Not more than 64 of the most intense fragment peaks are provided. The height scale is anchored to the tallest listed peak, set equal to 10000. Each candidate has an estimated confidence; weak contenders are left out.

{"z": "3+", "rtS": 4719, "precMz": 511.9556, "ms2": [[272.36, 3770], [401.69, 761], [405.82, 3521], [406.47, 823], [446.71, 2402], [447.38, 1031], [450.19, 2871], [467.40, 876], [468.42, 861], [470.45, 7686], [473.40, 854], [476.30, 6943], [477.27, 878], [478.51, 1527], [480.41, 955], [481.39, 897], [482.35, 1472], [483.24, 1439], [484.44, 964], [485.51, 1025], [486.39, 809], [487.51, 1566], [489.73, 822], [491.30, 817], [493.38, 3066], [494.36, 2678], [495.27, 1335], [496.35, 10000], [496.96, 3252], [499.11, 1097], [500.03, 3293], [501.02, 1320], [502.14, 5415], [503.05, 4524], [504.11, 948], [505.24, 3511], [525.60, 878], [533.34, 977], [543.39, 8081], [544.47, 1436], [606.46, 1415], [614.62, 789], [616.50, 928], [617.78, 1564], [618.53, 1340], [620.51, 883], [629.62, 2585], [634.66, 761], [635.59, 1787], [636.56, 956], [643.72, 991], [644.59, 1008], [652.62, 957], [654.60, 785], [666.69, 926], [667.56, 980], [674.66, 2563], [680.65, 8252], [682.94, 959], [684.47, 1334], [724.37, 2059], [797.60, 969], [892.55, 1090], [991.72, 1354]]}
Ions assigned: 543.39 y5; 272.36 y5 2+; 405.82 y8 2+ +PAV; 616.50 y12 2+; 892.55 b10; 446.71 b10 2+; 991.72 b11 +V; 496.35 b11 2+; 680.65 y14 2+ or b15 2+; 724.37 b8 or y15 2+; 544.47 y5 iso1
Potential peptides:
1. SSGARPPAPAVPGLTR (99%)
Modified residues: none; Elemental formula: C66H112N22O20; Theoretical neutral mass: 1532.8423 Da; Precursor error: +1.7 ppm; Intensity explained: 32%; Bond coverage: 4 of 15; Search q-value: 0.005; Protein's organism: Homo sapiens; Neutral mass: 1532.845 Da; Termini: one end was not made by the enzyme; Residues the ladder does not order: S1-A4, R5-A8, P9-A10, P12-R16

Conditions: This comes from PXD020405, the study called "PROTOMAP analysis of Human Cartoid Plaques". The sample material stems from Homo sapiens. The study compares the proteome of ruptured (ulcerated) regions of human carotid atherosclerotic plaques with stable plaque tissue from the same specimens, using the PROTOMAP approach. Sample conditions: material: carotid atherosclerotic plaque tissue; clinical group: carotid atherosclerosis; method: SDS-PAGE in-gel tryptic digest, label-free LC-MS/MS; fraction: gel band 2. Protease used: trypsin. Dissociation method: CID. MS2 resolution: low (0.5 m/z tolerance).